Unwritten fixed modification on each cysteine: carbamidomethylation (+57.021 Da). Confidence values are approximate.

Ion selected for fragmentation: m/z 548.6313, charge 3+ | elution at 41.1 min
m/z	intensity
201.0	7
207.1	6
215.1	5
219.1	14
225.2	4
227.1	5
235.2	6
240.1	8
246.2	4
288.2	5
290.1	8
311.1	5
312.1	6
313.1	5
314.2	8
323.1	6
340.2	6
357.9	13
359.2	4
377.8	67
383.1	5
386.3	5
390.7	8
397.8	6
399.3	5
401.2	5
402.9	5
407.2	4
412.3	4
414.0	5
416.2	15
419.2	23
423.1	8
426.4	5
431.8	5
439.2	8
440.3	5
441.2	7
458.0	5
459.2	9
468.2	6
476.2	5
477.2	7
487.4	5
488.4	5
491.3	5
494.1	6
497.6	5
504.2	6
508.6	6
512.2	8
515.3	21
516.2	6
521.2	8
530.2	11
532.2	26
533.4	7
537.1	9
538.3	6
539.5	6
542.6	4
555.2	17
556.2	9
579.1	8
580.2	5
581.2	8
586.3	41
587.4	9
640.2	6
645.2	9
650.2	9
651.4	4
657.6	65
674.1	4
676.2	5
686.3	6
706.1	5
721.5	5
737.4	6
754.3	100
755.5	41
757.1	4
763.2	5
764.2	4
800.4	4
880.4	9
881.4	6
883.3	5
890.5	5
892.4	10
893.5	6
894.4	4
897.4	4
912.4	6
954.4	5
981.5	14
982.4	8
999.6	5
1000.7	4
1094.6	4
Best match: M[Oxidation]AAEILSGTPAAVQLR
Match confidence: 99%
Close rivals: none
Modifications: oxidation on M1
Formula: C70H122N20O23S
Monoisotopic mass: 1642.8712 Da
Error: +0.5 ppm
Backbone bonds with an ion: 11 of 15
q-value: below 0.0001
Protein match: Podocin (NPHS2, Q9NP85)
Location: 307-322
Taxon: Homo sapiens
Neutral mass: 1642.872 Da
Residues the ladder does not order: M1-A2, E4-I5, G8-T9, L15-R16
Peak labels: y7+ = 754.3; y7++ = 377.8; y6+ = 657.6; y5+ = 586.3; y7+ isotope = 755.5; b5+ = 532.2; b4+ or y8-H2O++ = 419.2; y4+ = 515.3; y3+ = 416.2; b2+ = 219.1; b11++ = 530.2; b6+ = 645.2; y5+ isotope = 587.4; b11-H2O++ or b11-NH3++ = 521.2; b3+ = 290.1; b2-H2O+ = 201.0; y7-NH3+ = 737.4; y4+ isotope = 516.2; y9+ = 912.4; y2+ = 288.2; y10+ = 999.6

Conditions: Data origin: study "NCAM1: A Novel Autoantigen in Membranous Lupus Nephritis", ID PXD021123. The sample was taken from Homo sapiens. Digestion: trypsin. Instrument of acquisition: Orbitrap Fusion Lumos. The fragment scans are low resolution (about ±0.5 m/z).